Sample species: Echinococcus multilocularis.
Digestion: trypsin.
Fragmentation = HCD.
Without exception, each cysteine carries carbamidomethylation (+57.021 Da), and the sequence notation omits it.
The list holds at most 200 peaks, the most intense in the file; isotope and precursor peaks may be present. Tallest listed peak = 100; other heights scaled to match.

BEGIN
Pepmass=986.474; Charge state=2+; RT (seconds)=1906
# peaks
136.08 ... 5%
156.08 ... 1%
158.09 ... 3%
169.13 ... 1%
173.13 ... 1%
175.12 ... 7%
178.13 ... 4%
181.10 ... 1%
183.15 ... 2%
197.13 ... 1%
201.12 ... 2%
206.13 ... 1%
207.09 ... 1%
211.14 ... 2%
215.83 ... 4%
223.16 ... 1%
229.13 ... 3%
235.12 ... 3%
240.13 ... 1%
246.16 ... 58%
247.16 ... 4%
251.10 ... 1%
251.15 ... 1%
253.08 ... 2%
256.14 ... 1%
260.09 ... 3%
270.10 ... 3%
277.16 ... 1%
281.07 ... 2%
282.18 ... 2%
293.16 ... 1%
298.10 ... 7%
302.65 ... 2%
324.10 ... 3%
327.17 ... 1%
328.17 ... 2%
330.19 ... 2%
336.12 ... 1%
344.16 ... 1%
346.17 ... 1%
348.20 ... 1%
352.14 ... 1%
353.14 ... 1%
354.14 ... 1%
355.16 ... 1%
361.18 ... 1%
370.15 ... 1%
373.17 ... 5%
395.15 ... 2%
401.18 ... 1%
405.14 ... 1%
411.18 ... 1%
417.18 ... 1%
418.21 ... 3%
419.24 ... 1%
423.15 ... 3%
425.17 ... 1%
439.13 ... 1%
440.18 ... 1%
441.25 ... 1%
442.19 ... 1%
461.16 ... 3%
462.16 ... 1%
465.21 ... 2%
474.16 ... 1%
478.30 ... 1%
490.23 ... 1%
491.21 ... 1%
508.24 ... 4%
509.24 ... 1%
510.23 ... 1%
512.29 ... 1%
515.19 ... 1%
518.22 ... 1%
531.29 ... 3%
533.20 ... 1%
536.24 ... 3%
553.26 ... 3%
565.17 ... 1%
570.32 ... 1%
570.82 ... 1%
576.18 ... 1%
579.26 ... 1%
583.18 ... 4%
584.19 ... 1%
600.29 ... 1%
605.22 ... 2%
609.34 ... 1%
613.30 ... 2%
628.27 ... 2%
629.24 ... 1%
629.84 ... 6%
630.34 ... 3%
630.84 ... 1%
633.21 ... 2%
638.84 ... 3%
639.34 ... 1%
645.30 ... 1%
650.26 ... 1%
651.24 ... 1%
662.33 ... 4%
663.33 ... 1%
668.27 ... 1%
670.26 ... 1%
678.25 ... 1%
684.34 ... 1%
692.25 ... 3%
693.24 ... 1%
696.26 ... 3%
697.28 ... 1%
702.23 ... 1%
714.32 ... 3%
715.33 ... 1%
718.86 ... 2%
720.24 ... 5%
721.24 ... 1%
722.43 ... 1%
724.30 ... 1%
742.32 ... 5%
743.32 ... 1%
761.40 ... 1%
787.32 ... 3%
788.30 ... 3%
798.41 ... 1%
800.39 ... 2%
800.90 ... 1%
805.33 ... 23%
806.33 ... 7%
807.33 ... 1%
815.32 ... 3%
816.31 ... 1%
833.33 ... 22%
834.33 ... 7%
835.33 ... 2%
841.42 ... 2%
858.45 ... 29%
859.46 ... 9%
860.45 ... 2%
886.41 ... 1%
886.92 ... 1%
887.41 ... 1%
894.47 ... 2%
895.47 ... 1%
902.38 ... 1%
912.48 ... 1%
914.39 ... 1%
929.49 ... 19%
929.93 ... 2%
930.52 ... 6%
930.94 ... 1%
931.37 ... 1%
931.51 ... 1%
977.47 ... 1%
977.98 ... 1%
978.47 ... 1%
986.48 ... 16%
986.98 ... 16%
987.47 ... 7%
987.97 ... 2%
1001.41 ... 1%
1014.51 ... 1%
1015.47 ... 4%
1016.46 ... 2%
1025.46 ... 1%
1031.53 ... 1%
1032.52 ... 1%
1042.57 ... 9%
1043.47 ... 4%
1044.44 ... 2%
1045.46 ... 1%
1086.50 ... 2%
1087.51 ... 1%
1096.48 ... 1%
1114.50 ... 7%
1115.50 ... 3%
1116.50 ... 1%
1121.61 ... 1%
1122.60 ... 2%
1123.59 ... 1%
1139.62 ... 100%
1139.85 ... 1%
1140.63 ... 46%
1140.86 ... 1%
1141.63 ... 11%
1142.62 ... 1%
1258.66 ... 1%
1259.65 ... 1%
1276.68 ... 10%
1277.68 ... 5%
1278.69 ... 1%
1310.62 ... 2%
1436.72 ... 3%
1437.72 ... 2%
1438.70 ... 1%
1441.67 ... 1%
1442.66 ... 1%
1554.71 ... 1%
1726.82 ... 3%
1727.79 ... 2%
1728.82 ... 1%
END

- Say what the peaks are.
  136.08 [immonium Y] | 158.09 [y1-NH3] | 169.13 [int(PV-CO)] | 173.13 [a2] | 175.12 [y1] | 183.15 [int(PI-CO)] | 197.13 [int(PV)] | 201.12 [b2] | 211.14 [int(PI)] | 229.13 [y2-NH3] | 235.12 [int(HP)] | 240.13 [b3-H2O] | 246.16 [y2] | 247.16 [y2 isotope] | 260.09 [int(SGD)] | 270.10 [int(CH-CO)] | 282.18 [int(PIA)] | 298.10 [int(CH)] | 324.10 [int(YC)] | 328.17 [int(PVM)] | 336.12 [int(GDY)] | 344.16 [y3-NH3] | 348.20 [int(HPI)] | 355.16 [b4-H2O] | 361.18 [y3] | 373.17 [b4] | 401.18 [y4-NH3] | 417.18 [int(MLGD)] | 418.21 [y4] | 419.24 [int(HPIA)] | 423.15 [int(SGDY)] | 439.13 [int(DYC)] | 441.25 [int(PVML)] | 461.16 [int(YCH)] | 478.30 [int(PIAPV)] | 508.24 [a5] | 509.24 [a5 isotope] | 518.22 [b5-H2O] | 531.29 [y5] | 536.24 [b5] | 570.32 [y11++] | 570.82 [y11++ isotope] | 576.18 [int(DYCH)] | 609.34 [int(PIAPVM)] | 613.30 [int(PVMLGD)] | 629.84 [y12-H2O++] | 630.34 [y12-H2O++ isotope] | 630.84 [y12-H2O++ 2nd isotope] | 638.84 [y12++] | 639.34 [y12++ isotope] | 645.30 [y6-NH3] | 662.33 [y6] | 663.33 [y6 isotope] | 668.27 [a6] | 678.25 [b6-H2O] | 696.26 [b6] | 718.86 [y13++] | 761.40 [y7] | 800.39 [y14++] | 800.90 [y14++ isotope] | 805.33 [a7] | 806.33 [a7 isotope] | 807.33 [a7 2nd isotope] | 815.32 [b7-H2O] | 816.31 [b7-H2O isotope] | 833.33 [b7] | 834.33 [b7 isotope] | 835.33 [b7 2nd isotope] | 841.42 [y8-NH3] | 858.45 [y8] | 859.46 [y8 isotope] | 886.41 [y16++] | 929.49 [y9] | 929.93 [y17++] | 977.47 [prec-H2O++] | 986.48 [prec++] | 986.98 [prec++ isotope] | 987.47 [prec++ 2nd isotope] | 987.97 [prec++ 3rd isotope] | 1015.47 [a9] | 1042.57 [y10] | 1043.47 [b9] | 1096.48 [b10-H2O] | 1114.50 [b10] | 1115.50 [b10 isotope] | 1116.50 [b10 2nd isotope] | 1121.61 [y11-H2O] | 1122.60 [y11-NH3] | 1139.62 [y11] | 1140.63 [y11 isotope] | 1141.63 [y11 2nd isotope] | 1258.66 [y12-H2O] | 1259.65 [y12-NH3] | 1276.68 [y12] | 1277.68 [y12 isotope] | 1278.69 [y12 2nd isotope] | 1310.62 [b12] | 1436.72 [y13] | 1437.72 [y13 isotope] | 1441.67 [b13]

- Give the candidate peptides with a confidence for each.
  1. LSGDYCHPIAPVMLGDAR [99%]

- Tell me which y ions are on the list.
  y1, y2, y3, y4, y5, y6, y7, y8, y9, y10, y11, y12, y13, y14, y16 and y17.

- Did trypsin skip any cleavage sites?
  None were missed.